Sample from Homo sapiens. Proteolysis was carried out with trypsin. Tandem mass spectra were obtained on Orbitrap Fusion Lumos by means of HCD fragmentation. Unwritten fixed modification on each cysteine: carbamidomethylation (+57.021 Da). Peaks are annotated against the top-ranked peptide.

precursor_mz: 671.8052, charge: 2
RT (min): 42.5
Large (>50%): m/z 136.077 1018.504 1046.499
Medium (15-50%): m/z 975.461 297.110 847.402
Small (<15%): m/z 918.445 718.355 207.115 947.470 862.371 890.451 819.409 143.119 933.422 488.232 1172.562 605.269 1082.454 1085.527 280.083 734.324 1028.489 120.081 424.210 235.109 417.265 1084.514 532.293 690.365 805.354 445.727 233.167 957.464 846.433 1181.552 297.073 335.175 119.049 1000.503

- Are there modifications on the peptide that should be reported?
  No modifications to list.

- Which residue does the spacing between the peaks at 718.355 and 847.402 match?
  They sit 129.047 apart, and that matches glutamate (E) (residue mass 129.043).

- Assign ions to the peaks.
  297.110: y2, 1082.454: y10, 417.265: b3, 532.293: b4, 718.355: b6, 847.402: b7, 918.445: b8, 975.461: b9, 488.232: b9^2, 1046.499: b10, 1028.489: b10-H2O, 233.167: a2, 690.365: a6, 819.409: a7, 947.470: a9, 1018.504: a10, 207.115: internal-AY-CO, 235.109: internal-AY, 120.081: F immonium, 136.077: Y immonium

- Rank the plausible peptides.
  #1 IFRDGEEAGAYD - near certain, 99%

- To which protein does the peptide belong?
  Protein disulfide-isomerase A3 (PDIA3, P30101), residues 105 to 116.

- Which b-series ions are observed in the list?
  b3, b4, b6, b7, b8, b9 and b10.

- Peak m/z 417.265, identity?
  The peak at m/z 417.265 is the ion b3, which here means the first 3 residues (IFR), charge 1+.

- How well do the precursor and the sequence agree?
  The expected m/z is 671.7991, making the error +9.0 ppm.